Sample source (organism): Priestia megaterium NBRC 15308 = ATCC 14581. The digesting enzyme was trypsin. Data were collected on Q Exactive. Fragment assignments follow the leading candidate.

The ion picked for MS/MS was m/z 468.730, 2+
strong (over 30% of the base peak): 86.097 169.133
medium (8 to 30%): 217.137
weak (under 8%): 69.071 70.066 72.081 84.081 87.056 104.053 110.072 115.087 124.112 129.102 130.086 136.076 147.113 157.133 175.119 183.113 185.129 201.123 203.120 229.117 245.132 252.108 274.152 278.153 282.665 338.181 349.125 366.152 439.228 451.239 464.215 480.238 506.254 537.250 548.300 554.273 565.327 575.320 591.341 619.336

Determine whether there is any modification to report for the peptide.
No, nothing to report.

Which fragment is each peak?
147.113 y(1)
278.153 y(2)
464.215 y(4)
245.132 b(2)
129.102 y(1)-H2O
130.086 y(1)-NH3
217.137 a(2)
201.123 VE-CO internal
229.117 VE internal
72.081 imm(V)
84.081 imm(K-NH3)
86.097 imm(L/I)
104.053 imm(M)

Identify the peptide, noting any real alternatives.
1) IMVEADMK (confidence 98%)

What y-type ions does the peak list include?
y1, y2 and y4.

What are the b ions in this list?
b2.